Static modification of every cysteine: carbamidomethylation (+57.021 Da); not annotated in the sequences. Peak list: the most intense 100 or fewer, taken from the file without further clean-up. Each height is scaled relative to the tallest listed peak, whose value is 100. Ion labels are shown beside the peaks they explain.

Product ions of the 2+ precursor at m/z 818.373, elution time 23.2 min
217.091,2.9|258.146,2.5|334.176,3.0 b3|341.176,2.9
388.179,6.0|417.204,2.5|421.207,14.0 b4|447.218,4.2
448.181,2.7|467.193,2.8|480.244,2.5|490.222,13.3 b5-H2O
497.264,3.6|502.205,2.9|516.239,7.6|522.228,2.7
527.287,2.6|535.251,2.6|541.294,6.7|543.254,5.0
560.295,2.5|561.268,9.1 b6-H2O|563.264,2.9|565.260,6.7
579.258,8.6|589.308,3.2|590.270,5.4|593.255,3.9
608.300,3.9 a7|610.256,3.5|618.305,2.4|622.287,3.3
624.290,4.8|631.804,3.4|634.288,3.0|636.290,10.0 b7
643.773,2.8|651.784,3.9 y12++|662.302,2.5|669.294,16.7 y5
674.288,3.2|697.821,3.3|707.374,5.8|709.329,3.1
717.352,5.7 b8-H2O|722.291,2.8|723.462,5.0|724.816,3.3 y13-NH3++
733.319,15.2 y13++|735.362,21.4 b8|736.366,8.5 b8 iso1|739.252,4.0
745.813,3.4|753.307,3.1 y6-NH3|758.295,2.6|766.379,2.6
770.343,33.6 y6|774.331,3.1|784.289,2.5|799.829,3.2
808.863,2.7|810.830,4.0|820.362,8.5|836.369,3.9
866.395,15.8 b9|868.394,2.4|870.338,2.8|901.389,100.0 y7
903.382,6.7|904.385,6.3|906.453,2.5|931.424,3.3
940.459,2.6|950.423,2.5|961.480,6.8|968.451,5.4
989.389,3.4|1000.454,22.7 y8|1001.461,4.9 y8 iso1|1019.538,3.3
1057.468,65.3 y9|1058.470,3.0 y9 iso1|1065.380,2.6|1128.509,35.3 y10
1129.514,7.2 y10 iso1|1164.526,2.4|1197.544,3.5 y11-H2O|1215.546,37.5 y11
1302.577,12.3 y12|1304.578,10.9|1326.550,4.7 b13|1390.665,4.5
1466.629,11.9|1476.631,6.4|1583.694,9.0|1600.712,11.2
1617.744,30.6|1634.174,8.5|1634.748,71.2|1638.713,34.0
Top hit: GIYSSAGVMTCAQYK
Reliability: firm, 99%
Next best: n/a
PTMs: only the fixed ones
Formula: C70H110N18O23S2
Backbone bonds with an ion: 10 of 14
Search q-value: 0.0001
Source protein: Alpha-galactosidase (PDIGIT_LOCUS11921, A0A9W4UPK4)
Organism: Periconia digitata
Measured neutral mass: 1634.731 Da
Order not shown by the fragments: G1-I2, C11-Q13, Y14-K15

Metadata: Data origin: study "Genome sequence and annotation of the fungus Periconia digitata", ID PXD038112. Taxon: Periconia digitata. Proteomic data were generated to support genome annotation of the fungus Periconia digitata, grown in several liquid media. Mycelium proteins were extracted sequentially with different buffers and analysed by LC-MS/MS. Sample conditions: strain: Y3 (CNCM I-4278); material: mycelium. The enzyme used for digestion was trypsin. The measurements were made on timsTOF Pro.